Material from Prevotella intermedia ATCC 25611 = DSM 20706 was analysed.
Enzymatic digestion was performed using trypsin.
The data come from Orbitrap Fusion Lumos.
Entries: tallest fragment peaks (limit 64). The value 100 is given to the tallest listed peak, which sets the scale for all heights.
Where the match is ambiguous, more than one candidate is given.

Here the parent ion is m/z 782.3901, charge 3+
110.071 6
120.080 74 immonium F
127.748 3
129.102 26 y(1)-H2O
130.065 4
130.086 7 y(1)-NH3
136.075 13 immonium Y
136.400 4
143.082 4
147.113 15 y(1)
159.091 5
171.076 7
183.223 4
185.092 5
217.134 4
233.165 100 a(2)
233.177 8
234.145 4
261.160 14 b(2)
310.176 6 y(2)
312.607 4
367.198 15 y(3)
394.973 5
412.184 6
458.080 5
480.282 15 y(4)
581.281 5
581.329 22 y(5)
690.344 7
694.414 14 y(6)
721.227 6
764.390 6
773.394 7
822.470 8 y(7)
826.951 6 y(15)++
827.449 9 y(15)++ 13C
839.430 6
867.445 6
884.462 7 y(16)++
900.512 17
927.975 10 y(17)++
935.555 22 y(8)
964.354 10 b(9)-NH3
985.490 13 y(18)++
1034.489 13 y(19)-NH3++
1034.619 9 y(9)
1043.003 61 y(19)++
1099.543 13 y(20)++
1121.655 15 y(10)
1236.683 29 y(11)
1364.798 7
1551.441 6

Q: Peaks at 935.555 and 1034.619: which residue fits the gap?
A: They sit 99.064 apart, and that matches valine (V) (residue mass 99.068).

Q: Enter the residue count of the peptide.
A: It has 21 residues.

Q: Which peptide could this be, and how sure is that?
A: FIDDSDSNSKN[Deamidated]SVLQITLGYK 98%

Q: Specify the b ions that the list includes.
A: b2.

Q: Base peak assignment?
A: The annotation at m/z 233.165 is a(2), which stands for the first 2 residues (FI), charge 1+, minus CO.

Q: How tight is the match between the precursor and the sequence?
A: Theoretical m/z = 782.3884, thus error = +2.1 ppm.